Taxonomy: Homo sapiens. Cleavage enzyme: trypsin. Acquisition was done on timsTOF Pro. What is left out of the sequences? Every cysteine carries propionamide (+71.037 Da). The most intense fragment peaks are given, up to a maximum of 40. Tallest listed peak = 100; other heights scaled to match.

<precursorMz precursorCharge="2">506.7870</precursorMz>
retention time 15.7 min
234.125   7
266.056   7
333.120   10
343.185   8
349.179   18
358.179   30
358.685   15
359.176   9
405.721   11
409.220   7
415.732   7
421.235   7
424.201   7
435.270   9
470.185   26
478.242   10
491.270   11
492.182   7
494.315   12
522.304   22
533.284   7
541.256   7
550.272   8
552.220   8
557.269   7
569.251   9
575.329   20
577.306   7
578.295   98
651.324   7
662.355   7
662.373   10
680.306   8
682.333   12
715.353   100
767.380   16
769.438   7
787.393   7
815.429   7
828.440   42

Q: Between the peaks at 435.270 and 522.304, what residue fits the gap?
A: Delta = 87.034; match: serine (S) (residue mass 87.032).

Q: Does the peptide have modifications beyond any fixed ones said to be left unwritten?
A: Nope.

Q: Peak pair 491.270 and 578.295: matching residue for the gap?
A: Gap: 87.025 | Match: serine (S) | Residue mass: 87.032

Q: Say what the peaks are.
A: y4 (491.27), y5 (578.30), y6 (715.35), y6 2+ (358.18), y7 (828.44), b4 (435.27), b5 (522.30), b7 (767.38), y6-H2O 2+ (349.18), y7-H2O 2+ (405.72), b6-H2O (575.33), internal SAC (333.12), internal IHSA (409.22)

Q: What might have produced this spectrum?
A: ALIHSACVK
Match confidence: 99%

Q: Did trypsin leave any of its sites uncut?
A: It has none.

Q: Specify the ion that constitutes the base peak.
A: m/z 715.353 is due to y6, that is, the last 6 residues (HSACVK), charge 1+.

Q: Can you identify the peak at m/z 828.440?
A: mz=828.440; ion=y7; description=the last 7 residues (IHSACVK), charge 1+

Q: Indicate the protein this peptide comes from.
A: Quinone oxidoreductase (CRYZ, Q08257), residues 139 to 147.